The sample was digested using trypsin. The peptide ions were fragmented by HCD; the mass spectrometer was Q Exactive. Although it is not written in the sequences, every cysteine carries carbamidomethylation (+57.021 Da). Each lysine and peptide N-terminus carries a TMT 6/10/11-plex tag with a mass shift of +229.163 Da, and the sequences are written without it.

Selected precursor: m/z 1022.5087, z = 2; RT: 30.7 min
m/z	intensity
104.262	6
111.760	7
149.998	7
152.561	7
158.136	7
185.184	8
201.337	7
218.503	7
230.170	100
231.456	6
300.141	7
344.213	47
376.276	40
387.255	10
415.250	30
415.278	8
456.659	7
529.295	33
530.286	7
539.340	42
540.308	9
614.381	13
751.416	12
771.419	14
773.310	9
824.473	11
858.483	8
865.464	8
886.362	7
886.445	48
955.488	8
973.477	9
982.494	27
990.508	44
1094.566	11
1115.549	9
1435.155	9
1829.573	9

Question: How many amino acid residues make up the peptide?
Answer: Number of residues: 13.

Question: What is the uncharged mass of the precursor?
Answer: With 1.00728 as the proton mass, (m/z − 1.00728) × 2 = 2043.003 Da.

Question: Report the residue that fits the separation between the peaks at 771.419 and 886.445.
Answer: Measured gap 115.026 versus residue mass 115.027: a match to aspartate (D).

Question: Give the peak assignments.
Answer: 230.170: intact tag; 344.213: b1; 376.276: y1; 387.255: a2; 415.250: b2; 529.295: b3; 539.340: y2; 751.416: y4-CH4SO; 771.419: b5; 865.464: y5-CH4SO; 886.445: b6; 990.508: parent-CH4SO++; 1094.566: y7-CH4SO; 1115.549: b8

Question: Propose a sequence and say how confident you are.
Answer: NANLEDTQNM[Oxidation]EYK (firm)

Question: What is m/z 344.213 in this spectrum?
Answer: The signal at m/z 344.213 corresponds to b1, namely the first residue (N), charge 1+.

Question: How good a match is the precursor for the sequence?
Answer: Referenced to the computed m/z of 1022.5065, the error is +2.1 ppm.

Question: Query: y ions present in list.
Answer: y1 and y2.

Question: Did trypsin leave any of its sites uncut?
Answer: No missed sites.